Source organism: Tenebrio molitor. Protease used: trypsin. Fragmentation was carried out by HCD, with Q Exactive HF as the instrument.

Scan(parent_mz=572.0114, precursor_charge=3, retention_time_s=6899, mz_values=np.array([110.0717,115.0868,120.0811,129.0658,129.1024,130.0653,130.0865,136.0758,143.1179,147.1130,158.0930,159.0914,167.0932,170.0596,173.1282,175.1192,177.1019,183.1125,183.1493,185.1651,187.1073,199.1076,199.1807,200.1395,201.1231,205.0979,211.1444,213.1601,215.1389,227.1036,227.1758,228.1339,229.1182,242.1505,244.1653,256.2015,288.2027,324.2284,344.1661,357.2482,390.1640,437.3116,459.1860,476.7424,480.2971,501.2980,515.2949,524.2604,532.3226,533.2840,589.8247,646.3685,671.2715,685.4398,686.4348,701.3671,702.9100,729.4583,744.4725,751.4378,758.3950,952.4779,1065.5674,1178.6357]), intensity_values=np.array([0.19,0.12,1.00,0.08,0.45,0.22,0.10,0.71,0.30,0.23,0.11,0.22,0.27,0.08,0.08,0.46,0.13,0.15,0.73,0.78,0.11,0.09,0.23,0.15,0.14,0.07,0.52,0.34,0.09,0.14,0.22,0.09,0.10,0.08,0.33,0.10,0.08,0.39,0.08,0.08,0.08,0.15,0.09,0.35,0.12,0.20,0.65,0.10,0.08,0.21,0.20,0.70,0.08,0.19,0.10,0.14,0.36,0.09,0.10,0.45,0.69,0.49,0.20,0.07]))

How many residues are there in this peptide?
Peptide length = 15 residues.

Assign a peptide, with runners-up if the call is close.
VLPLLLLH[Carbamidomethyl]GWPGSVR [90%]

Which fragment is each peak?
110.0717 -> H immonium, 158.0930 -> y1-NH3, 159.0914 -> W immonium, 175.1192 -> y1, 183.1493 -> LP-CO internal, 185.1651 -> a2, 187.1073 -> SV internal, 199.1807 -> LL-CO internal, 211.1444 -> LP internal, 213.1601 -> b2, 227.1758 -> LL internal, 324.2284 -> LPL internal, 437.3116 -> LPLL internal, 476.7424 -> y8++, 515.2949 -> y5, 533.2840 -> y9++, 589.8247 -> y10++, 646.3685 -> y11++, 701.3671 -> y6, 702.9100 -> y12++, 744.4725 -> PLLLLH[Carbamidomethyl] internal, 751.4378 -> y13++, 758.3950 -> y7, 952.4779 -> y8, 1065.5674 -> y9, 1178.6357 -> y10

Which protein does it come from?
Epoxide hydrolase N-terminal domain-containing protein (GEV33_009856, A0A8J6L7F9), residues 145 to 159 (not unique: other genes encoding it, 1).

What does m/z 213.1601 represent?
m/z 213.1601 is b2: the first 2 residues (VL), charge 1+.

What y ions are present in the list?
y1, y5, y6, y7, y8, y9, y10, y11, y12 and y13.

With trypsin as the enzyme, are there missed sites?
There are none.